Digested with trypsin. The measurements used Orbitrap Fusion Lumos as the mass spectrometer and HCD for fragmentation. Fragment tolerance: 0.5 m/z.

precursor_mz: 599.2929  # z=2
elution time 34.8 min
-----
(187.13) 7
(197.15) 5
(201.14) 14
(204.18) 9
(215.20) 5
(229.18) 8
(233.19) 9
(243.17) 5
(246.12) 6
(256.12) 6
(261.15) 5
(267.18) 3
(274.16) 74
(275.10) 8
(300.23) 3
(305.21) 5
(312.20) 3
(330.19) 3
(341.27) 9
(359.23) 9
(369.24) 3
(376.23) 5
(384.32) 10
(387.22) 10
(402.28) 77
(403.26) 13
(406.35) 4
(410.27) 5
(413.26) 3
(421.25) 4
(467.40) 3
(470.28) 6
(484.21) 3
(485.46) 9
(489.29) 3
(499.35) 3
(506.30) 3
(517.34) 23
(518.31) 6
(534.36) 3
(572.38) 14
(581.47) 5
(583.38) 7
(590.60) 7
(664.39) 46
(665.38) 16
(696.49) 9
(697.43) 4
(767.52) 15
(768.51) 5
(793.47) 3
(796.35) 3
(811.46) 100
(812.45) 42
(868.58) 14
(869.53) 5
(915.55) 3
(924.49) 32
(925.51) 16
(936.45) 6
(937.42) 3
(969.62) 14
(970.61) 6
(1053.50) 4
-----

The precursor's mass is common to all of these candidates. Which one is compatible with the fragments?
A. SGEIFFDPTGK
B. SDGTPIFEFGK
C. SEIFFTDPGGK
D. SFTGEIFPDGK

The answer is A.

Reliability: 99%
Peaks accounted for: 187.13 y2-NH3 | 204.18 y2 | 246.12 a3 | 256.12 b3-H2O | 274.16 b3 | 305.21 y3 | 359.23 a4 | 369.24 b4-H2O | 384.32 y4-H2O | 387.22 b4 | 402.28 y4 | 403.26 y4 isotope | 406.35 y7 2+ | 499.35 y5-H2O | 506.30 a5 | 517.34 y5 | 518.31 y5 isotope | 534.36 b5 | 664.39 y6 | 665.38 y6 isotope | 793.47 y7-H2O | 796.35 b7 | 811.46 y7 | 812.45 y7 isotope | 924.49 y8 | 925.51 y8 isotope | 1053.50 y9